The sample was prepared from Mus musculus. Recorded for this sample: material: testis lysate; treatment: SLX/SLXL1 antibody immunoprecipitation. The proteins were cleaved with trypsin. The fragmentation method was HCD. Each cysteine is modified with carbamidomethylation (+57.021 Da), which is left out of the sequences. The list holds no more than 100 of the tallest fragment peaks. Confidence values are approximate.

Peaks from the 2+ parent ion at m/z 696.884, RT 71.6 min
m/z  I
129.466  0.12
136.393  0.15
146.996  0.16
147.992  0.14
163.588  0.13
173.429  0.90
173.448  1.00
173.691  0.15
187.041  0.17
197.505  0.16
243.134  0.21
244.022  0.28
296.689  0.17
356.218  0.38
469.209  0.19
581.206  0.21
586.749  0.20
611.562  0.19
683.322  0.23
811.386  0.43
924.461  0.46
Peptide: IELLLQQHQDR
Reliability: 99%
Alternatives: n/a
Modifications: none
Molecular formula: C60H101N19O19
Calculated mass: 1391.7521 Da
Explained intensity: 28%
Bonds covered: 5 of 10
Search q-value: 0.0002
Measured neutral mass: 1391.753 Da
Residues whose order the peaks leave open: I1-E2, Q7-R11
Assignments:
- 243.134: b_2
- 356.218: b_3
- 683.322: y_5
- 811.386: y_6
- 924.461: y_7